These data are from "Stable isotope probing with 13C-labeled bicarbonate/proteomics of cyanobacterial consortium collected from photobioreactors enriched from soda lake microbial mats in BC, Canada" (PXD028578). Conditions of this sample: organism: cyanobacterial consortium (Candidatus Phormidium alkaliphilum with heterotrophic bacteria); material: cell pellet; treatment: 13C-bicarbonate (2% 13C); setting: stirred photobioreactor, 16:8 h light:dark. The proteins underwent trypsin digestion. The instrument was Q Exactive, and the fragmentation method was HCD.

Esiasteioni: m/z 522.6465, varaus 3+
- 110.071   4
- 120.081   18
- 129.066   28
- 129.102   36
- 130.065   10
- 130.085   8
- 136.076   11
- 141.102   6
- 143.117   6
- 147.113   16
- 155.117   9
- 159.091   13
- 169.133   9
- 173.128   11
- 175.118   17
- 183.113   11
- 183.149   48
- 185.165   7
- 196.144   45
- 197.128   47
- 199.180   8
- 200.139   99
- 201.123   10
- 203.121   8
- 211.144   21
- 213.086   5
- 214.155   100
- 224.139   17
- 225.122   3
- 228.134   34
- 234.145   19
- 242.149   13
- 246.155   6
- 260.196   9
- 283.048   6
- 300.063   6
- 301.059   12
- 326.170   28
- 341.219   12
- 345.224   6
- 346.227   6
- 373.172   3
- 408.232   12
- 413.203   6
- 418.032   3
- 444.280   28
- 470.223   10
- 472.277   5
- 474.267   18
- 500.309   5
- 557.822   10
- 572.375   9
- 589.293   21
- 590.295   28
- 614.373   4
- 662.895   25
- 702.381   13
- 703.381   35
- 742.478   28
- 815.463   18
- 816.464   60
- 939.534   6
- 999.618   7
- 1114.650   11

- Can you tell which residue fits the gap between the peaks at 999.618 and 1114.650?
  The separation is 115.032, consistent with aspartate (D) at residue mass 115.027.

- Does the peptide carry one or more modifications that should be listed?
  Modifications to report: none.

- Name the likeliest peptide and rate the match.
  QIPLDSGIGIKPISK
Probability: 0.99

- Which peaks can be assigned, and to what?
  * 214.155 = a2
* 129.102 = y1-18
* 228.134 = internal GIG
* 444.280 = y4
* 326.170 = internal PLD
* 742.478 = y7
* 662.895 = y13^2
* 234.145 = y2
* 224.139 = b2-18
* 147.113 = y1
* 242.149 = b2
* 341.219 = internal GIGI
* 1114.650 = y11
* 557.822 = y11^2
* 470.223 = internal PLDSG
* 572.375 = y5
* 130.085 = y1-17
* 999.618 = y10
* 413.203 = internal PLDS
* 500.309 = y10^2
* 614.373 = y12^2
* 373.172 = internal LDSG
* 225.122 = b2-17

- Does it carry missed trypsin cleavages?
  No, none.

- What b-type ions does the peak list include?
  b2.

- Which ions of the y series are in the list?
  y1, y2, y4, y5, y7, y10, y11, y12 and y13.